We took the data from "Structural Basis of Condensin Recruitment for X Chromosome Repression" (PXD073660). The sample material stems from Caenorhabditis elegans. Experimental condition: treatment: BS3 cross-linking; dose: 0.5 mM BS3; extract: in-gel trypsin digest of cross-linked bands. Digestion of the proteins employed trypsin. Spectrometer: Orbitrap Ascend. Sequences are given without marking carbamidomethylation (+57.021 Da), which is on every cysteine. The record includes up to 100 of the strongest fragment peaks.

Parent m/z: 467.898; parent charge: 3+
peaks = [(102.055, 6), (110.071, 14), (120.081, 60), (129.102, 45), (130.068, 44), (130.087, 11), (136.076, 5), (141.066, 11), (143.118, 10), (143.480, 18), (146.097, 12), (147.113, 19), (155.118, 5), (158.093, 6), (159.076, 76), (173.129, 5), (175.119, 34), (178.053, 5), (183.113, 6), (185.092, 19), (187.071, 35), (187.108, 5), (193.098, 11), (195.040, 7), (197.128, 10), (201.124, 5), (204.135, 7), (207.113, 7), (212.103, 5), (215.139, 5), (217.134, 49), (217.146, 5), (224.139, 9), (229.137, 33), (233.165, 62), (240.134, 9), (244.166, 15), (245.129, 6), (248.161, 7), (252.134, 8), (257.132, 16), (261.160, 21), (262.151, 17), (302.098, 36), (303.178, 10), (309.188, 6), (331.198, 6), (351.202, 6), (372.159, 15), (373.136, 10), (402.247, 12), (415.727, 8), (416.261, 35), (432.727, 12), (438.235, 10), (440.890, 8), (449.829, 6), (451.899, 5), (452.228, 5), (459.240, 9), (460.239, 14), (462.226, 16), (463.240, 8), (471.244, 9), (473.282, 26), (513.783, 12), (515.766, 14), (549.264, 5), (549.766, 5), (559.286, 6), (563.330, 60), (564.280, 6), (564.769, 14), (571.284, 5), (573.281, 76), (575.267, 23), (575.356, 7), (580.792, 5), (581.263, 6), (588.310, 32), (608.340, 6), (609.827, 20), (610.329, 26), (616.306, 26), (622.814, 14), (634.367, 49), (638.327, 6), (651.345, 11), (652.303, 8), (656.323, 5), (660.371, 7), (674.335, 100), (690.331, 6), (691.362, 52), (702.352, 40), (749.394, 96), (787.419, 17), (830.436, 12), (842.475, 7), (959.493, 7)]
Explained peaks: 175.119 (y1); 402.247 (y3); 473.282 (y4); 588.310 (y5); 702.352 (y6); 415.727 (y7²⁺); 959.493 (y8); 515.766 (y9²⁺); 573.281 (y10²⁺); 622.814 (y11²⁺); 257.132 (b2); 372.159 (b3); 158.093 (y1-NH3); 571.284 (y5-NH3); 471.244 (y8-H2O²⁺); 564.280 (y10-H2O²⁺); 564.769 (y10-NH3²⁺); 130.068 (a1); 229.137 (a2); 462.226 (precursor-NH3³⁺); 102.055 (imm E)
Possible identities: {"[Delta:H(2)C(2)]-MVDAEKNDANIR": 0.80, "something unlisted": 0.20}
Observed mass: 1400.672 Da